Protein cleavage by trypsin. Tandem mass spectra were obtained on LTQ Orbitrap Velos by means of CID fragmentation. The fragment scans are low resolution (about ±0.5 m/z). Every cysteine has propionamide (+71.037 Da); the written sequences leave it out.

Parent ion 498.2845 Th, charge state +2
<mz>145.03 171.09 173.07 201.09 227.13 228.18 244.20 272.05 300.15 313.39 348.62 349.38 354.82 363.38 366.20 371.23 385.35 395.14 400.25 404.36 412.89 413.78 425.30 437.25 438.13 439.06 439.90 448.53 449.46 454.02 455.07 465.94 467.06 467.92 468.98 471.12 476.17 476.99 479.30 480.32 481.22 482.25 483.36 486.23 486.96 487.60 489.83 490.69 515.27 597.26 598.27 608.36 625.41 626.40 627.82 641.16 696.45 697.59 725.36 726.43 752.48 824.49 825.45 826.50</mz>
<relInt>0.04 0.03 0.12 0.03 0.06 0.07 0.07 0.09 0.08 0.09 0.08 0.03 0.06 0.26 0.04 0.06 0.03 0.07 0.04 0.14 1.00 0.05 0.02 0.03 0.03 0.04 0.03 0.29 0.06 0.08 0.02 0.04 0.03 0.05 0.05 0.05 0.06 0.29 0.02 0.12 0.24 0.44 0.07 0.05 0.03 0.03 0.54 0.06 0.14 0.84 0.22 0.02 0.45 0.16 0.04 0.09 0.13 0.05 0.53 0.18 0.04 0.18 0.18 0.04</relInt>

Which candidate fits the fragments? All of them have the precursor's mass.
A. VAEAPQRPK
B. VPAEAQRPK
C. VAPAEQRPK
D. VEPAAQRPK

(A)
How many b and y ions match? 15 for A, 7 for B, 9 for C and 7 for D.

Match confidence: confident, 99%
Assignments: 244.20 (y2), 400.25 (y3), 625.41 (y5), 313.39 (y5(2+)), 696.45 (y6), 348.62 (y6(2+)), 825.45 (y7), 171.09 (b2), 300.15 (b3), 371.23 (b4), 752.48 (b7), 227.13 (y2-17), 608.36 (y5-17), 404.36 (y7-18(2+)), 272.05 (a3), 626.40 (y5 13C), 697.59 (y6 13C), 826.50 (y7 13C)